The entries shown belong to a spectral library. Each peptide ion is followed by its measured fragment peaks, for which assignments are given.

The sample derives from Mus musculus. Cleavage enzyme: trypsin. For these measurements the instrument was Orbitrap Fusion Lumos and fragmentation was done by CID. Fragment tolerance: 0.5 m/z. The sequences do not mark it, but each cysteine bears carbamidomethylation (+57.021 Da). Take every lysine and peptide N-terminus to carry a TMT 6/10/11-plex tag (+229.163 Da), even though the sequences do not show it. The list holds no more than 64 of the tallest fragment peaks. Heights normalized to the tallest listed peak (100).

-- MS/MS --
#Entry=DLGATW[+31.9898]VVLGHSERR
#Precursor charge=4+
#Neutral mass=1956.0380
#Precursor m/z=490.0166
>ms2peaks
m/z 166.02 (I=4) <y2++>
m/z 173.98 (I=7)
m/z 318.64 (I=7)
m/z 320.14 (I=3)
m/z 321.11 (I=4)
m/z 331.26 (I=6) <y2>
m/z 335.15 (I=5)
m/z 342.86 (I=4)
m/z 343.92 (I=16)
m/z 344.97 (I=4)
m/z 351.57 (I=5)
m/z 371.28 (I=32) <y6++>
m/z 376.13 (I=4)
m/z 377.19 (I=4)
m/z 412.74 (I=9)
m/z 418.84 (I=6)
m/z 424.26 (I=8)
m/z 427.80 (I=51) <y7++>
m/z 430.30 (I=8) <a2>
m/z 441.68 (I=10)
m/z 444.29 (I=47)
m/z 446.56 (I=3)
m/z 448.71 (I=4)
m/z 453.27 (I=8)
m/z 458.04 (I=72)
m/z 458.98 (I=3)
m/z 459.89 (I=3)
m/z 462.01 (I=8)
m/z 467.56 (I=3)
m/z 468.46 (I=4)
m/z 469.37 (I=4)
m/z 472.12 (I=8)
m/z 473.23 (I=16)
m/z 474.38 (I=7)
m/z 475.66 (I=10)
m/z 476.47 (I=5)
m/z 477.37 (I=100) <y8++>
m/z 478.54 (I=39)
m/z 479.60 (I=5)
m/z 481.13 (I=29)
m/z 481.89 (I=8)
m/z 483.12 (I=6)
m/z 502.76 (I=9) <b7++>
m/z 515.27 (I=33) <b3>
m/z 516.24 (I=5) <b3 13C>
m/z 526.91 (I=78) <y9++>
m/z 527.69 (I=3)
m/z 532.42 (I=3)
m/z 543.23 (I=4)
m/z 552.47 (I=6)
m/z 586.30 (I=40) <b4>
m/z 587.31 (I=9) <b4 13C>
m/z 627.44 (I=8)
m/z 636.01 (I=46) <y10++>
m/z 669.28 (I=3) <b5-H2O>
m/z 677.67 (I=4)
m/z 686.50 (I=62) <y11++>
m/z 687.30 (I=11)
m/z 688.23 (I=4)
m/z 704.38 (I=9)
m/z 712.93 (I=5)
m/z 721.95 (I=4) <y12++>
m/z 805.14 (I=5)
m/z 905.38 (I=8) <b6>
Estimated probability: 0.90

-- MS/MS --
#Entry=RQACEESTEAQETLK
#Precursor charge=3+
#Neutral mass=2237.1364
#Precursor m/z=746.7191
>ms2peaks
m/z 376.26 (I=8) <y1>
m/z 437.70 (I=2)
m/z 489.30 (I=5) <y2>
m/z 502.32 (I=4) <b6++>
m/z 504.36 (I=3)
m/z 505.31 (I=4)
m/z 535.49 (I=3)
m/z 536.41 (I=1)
m/z 545.74 (I=2) <b7++>
m/z 572.35 (I=1)
m/z 584.53 (I=2)
m/z 590.40 (I=11) <y3>
m/z 591.35 (I=2) <y3 13C>
m/z 596.47 (I=3) <b8++>
m/z 617.52 (I=1)
m/z 638.75 (I=2)
m/z 642.52 (I=3)
m/z 646.72 (I=3)
m/z 651.82 (I=2) <b9-H2O++>
m/z 660.93 (I=16) <b9++>
m/z 673.31 (I=2)
m/z 696.47 (I=13) <b10++>
m/z 701.47 (I=2)
m/z 704.77 (I=3)
m/z 710.76 (I=2)
m/z 711.49 (I=2)
m/z 714.57 (I=4)
m/z 715.56 (I=2)
m/z 716.47 (I=2)
m/z 718.72 (I=3)
m/z 719.49 (I=13) <y4>
m/z 720.51 (I=3) <y4 13C>
m/z 723.70 (I=17)
m/z 724.91 (I=2)
m/z 726.00 (I=2)
m/z 728.48 (I=34) <b4-NH3>
m/z 729.41 (I=100)
m/z 730.60 (I=4)
m/z 731.53 (I=2)
m/z 732.28 (I=2)
m/z 735.11 (I=14)
m/z 737.90 (I=2)
m/z 760.42 (I=9) <b11++>
m/z 810.96 (I=3)
m/z 816.52 (I=2)
m/z 824.91 (I=14) <b12++>
m/z 830.53 (I=3) <y5-NH3>
m/z 847.53 (I=5) <y5>
m/z 853.59 (I=3)
m/z 861.60 (I=2)
m/z 866.48 (I=4) <b13-H2O++>
m/z 875.46 (I=6) <b13++>
m/z 918.43 (I=6)
m/z 919.48 (I=2)
m/z 923.01 (I=2)
m/z 932.01 (I=4) <b14++>
m/z 1031.93 (I=2)
m/z 1040.67 (I=5)
m/z 1041.63 (I=3)
m/z 1047.58 (I=2) <y7>
m/z 1141.54 (I=1)
m/z 1168.51 (I=2)
m/z 1320.57 (I=2) <b9>
m/z 1391.60 (I=2) <b10>
Estimated probability: 0.99

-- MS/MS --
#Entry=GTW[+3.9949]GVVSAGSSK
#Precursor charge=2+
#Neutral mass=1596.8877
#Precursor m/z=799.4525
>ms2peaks
m/z 287.18 (I=13) <b1>
m/z 372.27 (I=10)
m/z 376.30 (I=16) <y1>
m/z 400.30 (I=27)
m/z 405.32 (I=13)
m/z 578.33 (I=16) <b3>
m/z 607.37 (I=38) <y4>
m/z 635.37 (I=22) <b4>
m/z 671.35 (I=11)
m/z 678.36 (I=27) <y5>
m/z 686.21 (I=12)
m/z 700.44 (I=29)
m/z 706.38 (I=23) <a5>
m/z 714.44 (I=12)
m/z 720.45 (I=10)
m/z 734.41 (I=62) <b5>
m/z 735.39 (I=22) <b5 13C>
m/z 739.28 (I=10)
m/z 740.42 (I=10)
m/z 742.45 (I=62)
m/z 745.71 (I=14)
m/z 755.34 (I=19)
m/z 758.52 (I=13)
m/z 759.98 (I=9)
m/z 762.27 (I=10)
m/z 763.63 (I=19)
m/z 765.46 (I=74) <y6>
m/z 766.53 (I=22) <y6 13C>
m/z 767.56 (I=87)
m/z 768.62 (I=21)
m/z 771.53 (I=44)
m/z 772.39 (I=12)
m/z 773.00 (I=15)
m/z 776.42 (I=12)
m/z 777.38 (I=22)
m/z 778.19 (I=71)
m/z 779.22 (I=12)
m/z 781.51 (I=84)
m/z 782.44 (I=16)
m/z 783.30 (I=12)
m/z 784.30 (I=15)
m/z 787.22 (I=11)
m/z 790.54 (I=100) <prec-H2O++>
m/z 833.43 (I=42) <b6>
m/z 834.44 (I=12) <b6 13C>
m/z 864.48 (I=56) <y7>
m/z 865.50 (I=13) <y7 13C>
m/z 920.46 (I=23) <b7>
m/z 963.47 (I=13) <y8>
m/z 973.47 (I=12) <b8-H2O>
m/z 991.53 (I=16) <b8>
m/z 1020.55 (I=35) <y9>
m/z 1048.43 (I=10) <b9>
m/z 1193.60 (I=19) <y10-NH3>
m/z 1210.62 (I=13) <y10>
m/z 1222.60 (I=11) <b11>
m/z 1311.67 (I=9) <y11>
m/z 1368.72 (I=16)
m/z 1422.74 (I=9)
m/z 1439.71 (I=24)
m/z 1440.75 (I=46)
m/z 1441.69 (I=18)
m/z 1442.69 (I=29)
m/z 1443.71 (I=35)
Estimated probability: 0.90